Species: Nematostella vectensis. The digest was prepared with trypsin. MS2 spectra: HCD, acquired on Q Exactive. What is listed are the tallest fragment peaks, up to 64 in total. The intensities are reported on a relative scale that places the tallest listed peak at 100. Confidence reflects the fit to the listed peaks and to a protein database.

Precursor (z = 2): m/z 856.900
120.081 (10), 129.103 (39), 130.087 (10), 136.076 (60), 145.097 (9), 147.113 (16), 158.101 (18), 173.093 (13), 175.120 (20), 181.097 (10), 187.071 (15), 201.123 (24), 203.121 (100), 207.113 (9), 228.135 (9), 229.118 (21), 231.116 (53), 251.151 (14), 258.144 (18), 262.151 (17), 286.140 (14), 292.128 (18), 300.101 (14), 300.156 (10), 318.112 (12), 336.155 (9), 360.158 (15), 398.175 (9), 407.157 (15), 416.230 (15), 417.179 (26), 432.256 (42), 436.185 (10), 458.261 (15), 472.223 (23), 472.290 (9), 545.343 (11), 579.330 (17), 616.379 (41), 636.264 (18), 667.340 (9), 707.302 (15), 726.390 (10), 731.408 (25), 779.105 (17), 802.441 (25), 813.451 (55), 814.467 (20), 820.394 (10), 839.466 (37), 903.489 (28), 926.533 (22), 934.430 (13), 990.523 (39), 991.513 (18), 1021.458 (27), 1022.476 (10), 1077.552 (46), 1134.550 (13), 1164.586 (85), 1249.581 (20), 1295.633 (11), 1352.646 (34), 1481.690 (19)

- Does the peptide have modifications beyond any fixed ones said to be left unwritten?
  Yes, the peptide is modified: carbamidomethylation on C13.

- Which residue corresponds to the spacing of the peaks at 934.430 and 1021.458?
  The peaks are 87.028 apart, matching serine (S) with residue mass 87.032.

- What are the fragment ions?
  147.113 → y1 +K
436.185 → y3 +C[+57.0215]E
636.264 → y5 +AE
707.302 → y6 +A
820.394 → y7 +L
934.430 → y8 +N
1021.458 → y9 +S
1134.550 → y10 +L
1249.581 → y11 +D
173.093 → b2 +TA
336.155 → b3 +Y
129.103 → y1-H2O
130.087 → y1-NH3
258.144 → y2-H2O
145.097 → a2
136.076 → immonium Y

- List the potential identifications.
  TAYQDLSNLAAEC[+57.0215]EK 90%
Another precursor seems to contribute: MVEGMSSSTADALGLSR (2+), giving y1 175.120, b2 231.116, y2 262.151, b3 360.158, b4 417.179, y4 432.256, y5 545.343, y6 616.379, y7 731.408, y8 802.441, y9 903.489, y10 990.523, y11 1077.552, y12 1164.586, y13 1295.633, y14 1352.646, y15 1481.690